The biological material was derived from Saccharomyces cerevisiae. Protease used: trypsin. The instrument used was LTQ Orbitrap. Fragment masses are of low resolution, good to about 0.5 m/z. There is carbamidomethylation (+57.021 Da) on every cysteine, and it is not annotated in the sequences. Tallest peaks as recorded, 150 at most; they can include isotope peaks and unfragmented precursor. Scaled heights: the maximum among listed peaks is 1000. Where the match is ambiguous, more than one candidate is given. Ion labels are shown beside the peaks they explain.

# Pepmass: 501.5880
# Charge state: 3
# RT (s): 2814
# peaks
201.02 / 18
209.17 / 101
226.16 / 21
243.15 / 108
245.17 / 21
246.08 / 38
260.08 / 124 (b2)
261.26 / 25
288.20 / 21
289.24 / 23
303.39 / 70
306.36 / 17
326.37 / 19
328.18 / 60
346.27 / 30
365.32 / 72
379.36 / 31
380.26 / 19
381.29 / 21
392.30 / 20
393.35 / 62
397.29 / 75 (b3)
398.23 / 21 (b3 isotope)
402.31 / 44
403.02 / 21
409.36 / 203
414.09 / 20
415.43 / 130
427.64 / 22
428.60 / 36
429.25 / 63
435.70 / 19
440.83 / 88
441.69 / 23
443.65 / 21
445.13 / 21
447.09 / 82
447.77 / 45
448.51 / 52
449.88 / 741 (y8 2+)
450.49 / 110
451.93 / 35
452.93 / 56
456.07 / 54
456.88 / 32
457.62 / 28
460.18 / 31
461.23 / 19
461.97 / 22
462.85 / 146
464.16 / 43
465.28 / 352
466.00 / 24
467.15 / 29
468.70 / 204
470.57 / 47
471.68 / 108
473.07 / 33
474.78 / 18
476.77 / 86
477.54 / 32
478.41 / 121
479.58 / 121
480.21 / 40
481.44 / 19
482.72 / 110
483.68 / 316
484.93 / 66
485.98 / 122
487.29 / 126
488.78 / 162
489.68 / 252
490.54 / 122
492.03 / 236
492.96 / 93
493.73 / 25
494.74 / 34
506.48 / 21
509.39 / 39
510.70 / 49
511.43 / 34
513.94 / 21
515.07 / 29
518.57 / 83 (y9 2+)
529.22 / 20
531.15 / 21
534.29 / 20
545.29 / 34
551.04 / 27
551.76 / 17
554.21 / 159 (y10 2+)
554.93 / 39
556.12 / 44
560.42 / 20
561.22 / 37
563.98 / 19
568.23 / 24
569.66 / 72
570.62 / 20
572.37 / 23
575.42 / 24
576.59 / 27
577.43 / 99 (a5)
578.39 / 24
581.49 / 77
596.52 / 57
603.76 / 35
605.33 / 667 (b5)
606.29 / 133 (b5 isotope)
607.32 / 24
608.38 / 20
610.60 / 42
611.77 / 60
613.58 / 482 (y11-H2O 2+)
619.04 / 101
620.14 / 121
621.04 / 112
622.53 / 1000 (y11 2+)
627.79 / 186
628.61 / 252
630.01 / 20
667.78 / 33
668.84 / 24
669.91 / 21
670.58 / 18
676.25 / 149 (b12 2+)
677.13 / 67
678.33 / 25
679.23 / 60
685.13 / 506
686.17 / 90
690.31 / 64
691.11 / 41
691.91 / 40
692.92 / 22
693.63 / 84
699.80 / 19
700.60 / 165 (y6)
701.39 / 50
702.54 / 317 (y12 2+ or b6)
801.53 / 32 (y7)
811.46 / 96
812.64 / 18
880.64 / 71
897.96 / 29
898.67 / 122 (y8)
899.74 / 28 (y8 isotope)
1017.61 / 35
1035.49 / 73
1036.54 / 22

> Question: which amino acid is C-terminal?
K = lysine.

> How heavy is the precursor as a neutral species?
1501.742 Da, found by subtracting 1.00728 from the m/z and multiplying the difference by 3.

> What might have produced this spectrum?
VCHAHPTLSEAFK(+6.02) - firm, 98%